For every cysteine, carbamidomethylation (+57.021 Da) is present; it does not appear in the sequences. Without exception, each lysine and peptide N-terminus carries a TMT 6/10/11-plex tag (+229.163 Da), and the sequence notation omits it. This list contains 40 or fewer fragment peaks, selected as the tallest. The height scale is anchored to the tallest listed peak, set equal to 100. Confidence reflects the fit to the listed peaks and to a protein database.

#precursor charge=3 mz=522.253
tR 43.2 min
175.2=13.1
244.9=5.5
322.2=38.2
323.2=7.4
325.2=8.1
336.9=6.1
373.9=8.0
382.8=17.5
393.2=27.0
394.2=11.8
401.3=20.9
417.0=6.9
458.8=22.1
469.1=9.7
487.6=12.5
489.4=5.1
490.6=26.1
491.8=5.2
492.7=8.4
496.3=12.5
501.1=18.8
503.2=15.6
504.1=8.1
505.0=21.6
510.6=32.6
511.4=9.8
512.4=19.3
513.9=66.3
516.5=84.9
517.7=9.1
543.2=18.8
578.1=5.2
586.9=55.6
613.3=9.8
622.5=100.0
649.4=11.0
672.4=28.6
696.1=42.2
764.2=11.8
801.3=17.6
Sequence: SPEEEDQQAFR
Chance of being right: 99%
Molecular formula: C63[13C]4H102N17[15N]O25 | Backbone bonds with an ion: 7 of 10 | Organism: Mus musculus | Measured neutral mass: 1563.737 Da | Residues whose order the peaks leave open: S1-E3
Interpreted peaks:
175.2=13.1 (y1)
244.9=5.5 (n/a)
322.2=38.2 (y2)
323.2=7.4 (n/a)
325.2=8.1 (y5^2+)
336.9=6.1 (b4^2+)
373.9=8.0 (y6-H2O^2+)
382.8=17.5 (y6^2+)
393.2=27.0 (y3)
394.2=11.8 (n/a)
401.3=20.9 (b5^2+)
417.0=6.9 (n/a)
458.8=22.1 (b6^2+)
469.1=9.7 (n/a)
487.6=12.5 (n/a)
489.4=5.1 (n/a)
490.6=26.1 (n/a)
491.8=5.2 (n/a)
492.7=8.4 (n/a)
496.3=12.5 (n/a)
501.1=18.8 (n/a)
503.2=15.6 (n/a)
504.1=8.1 (n/a)
505.0=21.6 (n/a)
510.6=32.6 (n/a)
511.4=9.8 (n/a)
512.4=19.3 (n/a)
513.9=66.3 (b7-H2O^2+)
516.5=84.9 (parent-H2O^3+)
517.7=9.1 (n/a)
543.2=18.8 (b3)
578.1=5.2 (n/a)
586.9=55.6 (b8^2+)
613.3=9.8 (b9-H2O^2+)
622.5=100.0 (b9^2+)
649.4=11.0 (y5)
672.4=28.6 (b4)
696.1=42.2 (b10^2+)
764.2=11.8 (y6)
801.3=17.6 (b5)

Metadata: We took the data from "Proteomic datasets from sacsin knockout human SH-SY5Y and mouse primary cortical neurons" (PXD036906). Material from Mus musculus was analysed. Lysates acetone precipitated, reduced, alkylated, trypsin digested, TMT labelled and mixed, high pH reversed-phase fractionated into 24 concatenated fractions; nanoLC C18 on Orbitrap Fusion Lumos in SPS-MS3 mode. The proteins had been digested by trypsin. The method of fragmentation was CID. Low-resolution MS/MS; allow 0.5 m/z on fragment masses.